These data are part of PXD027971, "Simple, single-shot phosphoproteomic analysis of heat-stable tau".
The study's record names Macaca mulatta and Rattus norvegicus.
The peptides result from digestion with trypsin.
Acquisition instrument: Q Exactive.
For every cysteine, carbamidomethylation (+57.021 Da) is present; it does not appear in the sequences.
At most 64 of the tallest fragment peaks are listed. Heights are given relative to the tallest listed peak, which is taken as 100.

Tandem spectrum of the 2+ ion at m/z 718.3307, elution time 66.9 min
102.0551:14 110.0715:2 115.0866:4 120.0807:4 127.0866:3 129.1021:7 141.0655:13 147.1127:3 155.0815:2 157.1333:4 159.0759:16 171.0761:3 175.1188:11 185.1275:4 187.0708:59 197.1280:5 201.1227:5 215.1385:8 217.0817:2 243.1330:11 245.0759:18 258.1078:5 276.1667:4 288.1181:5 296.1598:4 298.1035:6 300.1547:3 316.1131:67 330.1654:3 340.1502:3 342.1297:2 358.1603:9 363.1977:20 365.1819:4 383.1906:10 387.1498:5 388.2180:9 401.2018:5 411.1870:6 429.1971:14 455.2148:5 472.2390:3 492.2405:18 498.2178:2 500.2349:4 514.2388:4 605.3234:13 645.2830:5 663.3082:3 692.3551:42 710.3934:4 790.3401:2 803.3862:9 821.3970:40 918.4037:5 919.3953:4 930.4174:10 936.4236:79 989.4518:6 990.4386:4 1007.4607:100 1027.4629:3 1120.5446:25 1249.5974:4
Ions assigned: y1 +R = 175.1188 | y2 +T = 276.1667 | y3 +S = 363.1977 | y4 +E = 492.2405 | y5 +L = 605.3234 | y6 +S = 692.3551 | y7 +E = 821.3970 | y8 +D = 936.4236 | y9 +A = 1007.4607 | y10 +L = 1120.5446 | y11 +Q[Deamidated] = 1249.5974 | b2 +AD = 187.0708 | b3 +Q[Deamidated] = 316.1131 | b4 +L = 429.1971 | b5 +A = 500.2349 | y7-H2O = 803.3862 | y8-NH3 = 919.3953 | y9-H2O = 989.4518 | y9-NH3 = 990.4386 | b3-H2O = 298.1035 | b4-H2O = 411.1870 | a2 = 159.0759 | a3 = 288.1181 | a4 = 401.2018 | a5 = 472.2390 | internal-LA-CO = 157.1333 | internal-LA = 185.1275 | internal-SL = 201.1227 | internal-Q[Deamidated]L-CO = 215.1385 | internal-ES = 217.0817 | internal-Q[Deamidated]L = 243.1330 | internal-DQ[Deamidated] = 245.0759 | internal-LAD = 300.1547 | internal-ESL = 330.1654 | internal-DQ[Deamidated]L = 358.1603 | immonium E = 102.0551
Ranked matches: {"ADQ[Deamidated]LADESLESTR": "99%"}
Chemical formula: C57H94N16O27
Calculated monoisotopic mass: 1434.6474 Da
Precursor error: -0.4 ppm
Cleavages seen: 11 of 12
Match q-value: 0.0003
Order not fixed by the main ion series: A1-D2